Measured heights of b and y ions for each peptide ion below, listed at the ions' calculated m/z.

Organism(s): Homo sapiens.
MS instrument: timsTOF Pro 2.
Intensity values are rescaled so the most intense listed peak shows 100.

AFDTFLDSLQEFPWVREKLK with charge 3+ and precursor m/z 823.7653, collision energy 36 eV
334.140[67] b3
388.292[33] y3
435.187[41] b4
528.322[51] y8 2+
582.256[53] b5
666.377[46] y10 2+
695.340[15] b6
730.406[39] y11 2+
810.367[12] b7
830.464[6] y13 2+
887.978[66] y14 2+
897.399[21] b8
944.520[100] y15 2+
1010.483[11] b9
1018.054[62] y16 2+
1041.502[25] b17 2+
1055.636[10] y8
1068.578[31] y17 2+
1126.092[60] y18 2+
1162.092[48] b19 2+
1199.626[35] y19 2+
1267.584[12] b11

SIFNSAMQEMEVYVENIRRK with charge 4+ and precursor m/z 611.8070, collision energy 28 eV
539.312[100] y8 2+
549.267[27] b5
588.846[65] y9 2+
620.304[22] b6
653.367[72] y10 2+
686.442[32] y5
718.888[51] y11 2+
751.344[46] b7
783.409[38] y12 2+
847.438[51] y13 2+
879.403[28] b8
912.958[51] y14 2+
914.553[26] y7
948.477[35] y15 2+
991.993[37] y16 2+
1008.445[19] b9
1049.014[26] y17 2+
1077.616[16] y8
1268.529[31] b11

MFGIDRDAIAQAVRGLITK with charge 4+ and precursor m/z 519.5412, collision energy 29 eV
248.160[58] y2
678.404[100] y13 2+
786.520[47] y7
813.968[43] y15 2+
857.557[56] y8
870.510[64] y16 2+
906.414[38] b8
914.499[64] b17 2+
985.615[82] y9
1056.652[59] y10

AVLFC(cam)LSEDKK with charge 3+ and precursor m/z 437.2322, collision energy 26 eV
275.208[81] y2
390.235[63] y3
431.265[43] b4
440.216[94] y7 2+
513.750[100] y8 2+
519.277[53] y4
570.292[72] y9 2+
591.296[53] b5
606.309[99] y5
619.826[85] y10 2+
719.393[72] y6
791.412[61] b7
879.424[53] y7
1026.492[68] y8

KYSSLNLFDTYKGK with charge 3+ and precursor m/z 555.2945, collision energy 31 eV
292.166[58] b2
332.229[72] y3
379.198[78] b3
429.721[100] y7 2+
495.293[58] y4
579.314[56] b5
596.340[64] y5
643.343[54] y11 2+
686.859[91] y12 2+
693.357[58] b6
711.367[92] y6
768.391[28] y13 2+
806.441[34] b7
858.436[74] y7
971.520[39] y8
1068.536[30] b9
1085.563[33] y9

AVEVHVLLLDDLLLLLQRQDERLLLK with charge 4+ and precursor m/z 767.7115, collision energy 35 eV
300.155[43] b3
386.258[46] y6 2+
399.224[39] b4
431.263[84] b8 2+
536.283[42] b5
635.351[40] b6
649.881[70] y10 2+
659.374[51] b12 2+
706.423[61] y11 2+
715.916[81] b13 2+
748.435[100] b7
762.965[96] y12 2+
772.458[73] b14 2+
819.507[47] y13 2+
861.519[28] b8
876.049[87] y14 2+
885.542[5] b16 2+
932.591[52] y15 2+
974.603[28] b9
990.104[56] y16 2+
1047.618[72] y17 2+
1104.160[17] y18 2+
1204.657[29] b11
1266.778[70] y21 2+
1317.741[31] b12
1430.825[37] b13
1543.909[42] b14